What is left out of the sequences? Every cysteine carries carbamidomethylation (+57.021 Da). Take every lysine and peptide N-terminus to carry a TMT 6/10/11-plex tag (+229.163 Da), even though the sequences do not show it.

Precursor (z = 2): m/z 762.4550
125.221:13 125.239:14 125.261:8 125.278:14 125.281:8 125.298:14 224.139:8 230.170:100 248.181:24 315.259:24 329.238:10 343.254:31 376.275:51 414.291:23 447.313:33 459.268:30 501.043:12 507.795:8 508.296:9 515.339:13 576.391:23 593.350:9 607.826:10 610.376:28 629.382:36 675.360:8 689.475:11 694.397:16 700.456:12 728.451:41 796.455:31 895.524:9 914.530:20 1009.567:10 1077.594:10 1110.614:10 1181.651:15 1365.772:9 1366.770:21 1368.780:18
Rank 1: IATNVWYAK (prob. 99%)
PTMs: only the fixed ones | Molecular formula: C67[13C]8H116N14[15N]2O17 | Calculated monoisotopic mass: 1522.8913 Da | Cleavages seen: 8 of 8 | Protein match: Desmoglein 2 (dsg2l, A0A8C5B8F8) | Residues: 397-405 | Protein's organism: Gadus morhua
Explained peaks: 230.17 = tag ion | 315.26 = a1 | 343.25 = b1 | 376.28 = y1 | 414.29 = b2 | 447.31 = y2 | 515.34 = b3 | 593.35 = y3-NH3 | 610.38 = y3 | 629.38 = b4 | 700.46 = a5 | 728.45 = b5 | 796.46 = y4 | 895.52 = y5 | 914.53 = b6 | 1009.57 = y6 | 1077.59 = b7 | 1110.61 = y7 | 1181.65 = y8

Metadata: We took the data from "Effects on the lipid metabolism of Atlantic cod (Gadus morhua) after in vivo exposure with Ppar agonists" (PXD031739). The sample was taken from Gadus morhua. Enzyme: trypsin. The peptide ions were fragmented by HCD; the mass spectrometer was Q Exactive.